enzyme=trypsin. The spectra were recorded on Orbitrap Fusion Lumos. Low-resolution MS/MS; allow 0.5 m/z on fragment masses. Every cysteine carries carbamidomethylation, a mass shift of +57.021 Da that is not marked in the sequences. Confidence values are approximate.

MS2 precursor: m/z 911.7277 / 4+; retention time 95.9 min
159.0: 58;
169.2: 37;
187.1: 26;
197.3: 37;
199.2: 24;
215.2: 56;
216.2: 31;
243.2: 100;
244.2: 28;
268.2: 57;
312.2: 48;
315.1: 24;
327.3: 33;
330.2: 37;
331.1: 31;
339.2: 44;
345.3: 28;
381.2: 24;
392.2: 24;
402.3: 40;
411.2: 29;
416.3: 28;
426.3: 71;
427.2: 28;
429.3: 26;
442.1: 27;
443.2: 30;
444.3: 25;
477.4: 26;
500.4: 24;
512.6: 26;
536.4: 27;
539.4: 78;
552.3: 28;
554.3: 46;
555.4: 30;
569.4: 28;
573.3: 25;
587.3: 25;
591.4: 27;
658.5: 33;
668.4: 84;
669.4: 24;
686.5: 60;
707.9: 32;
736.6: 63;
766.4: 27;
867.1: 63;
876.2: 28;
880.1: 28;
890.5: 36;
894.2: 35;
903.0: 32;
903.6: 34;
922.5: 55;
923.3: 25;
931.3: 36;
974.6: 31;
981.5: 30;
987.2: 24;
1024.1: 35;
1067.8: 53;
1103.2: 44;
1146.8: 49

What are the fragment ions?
{"y4": 402.3, "y5": 539.4, "y7": 766.4, "y8": 903.6, "y9": 974.6, "y10++": 552.3, "y14++": 736.6, "y16++": 867.1, "y17++": 931.3, "y18++": 1024.1, "y19++": 1067.8, "y20++": 1103.2, "y21++": 1146.8, "y28+++": 987.2, "b2": 243.2, "b3": 330.2, "b4": 429.3, "b6": 587.3, "b7": 686.5, "b8++": 392.2, "b10++": 477.4, "b3-H2O": 312.2, "b4-H2O": 411.2, "b6-H2O": 569.4, "b7-H2O": 668.4, "a2": 215.2, "W immonium": 159.0, "b7-H2O isotope": 669.4}

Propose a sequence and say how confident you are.
IESVTGVPVAASQLSASWQNFGPTLEAHNIHAALK
Assignment confidence: firm

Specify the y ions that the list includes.
y4, y5, y7, y8, y9, y10, y14, y16, y17, y18, y19, y20, y21 and y28.

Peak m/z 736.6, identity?
At m/z 736.6: y14++, corresponding to the last 14 residues (GPTLEAHNIHAALK), charge 2+.

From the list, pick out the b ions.
b2, b3, b4, b6, b7, b8 and b10.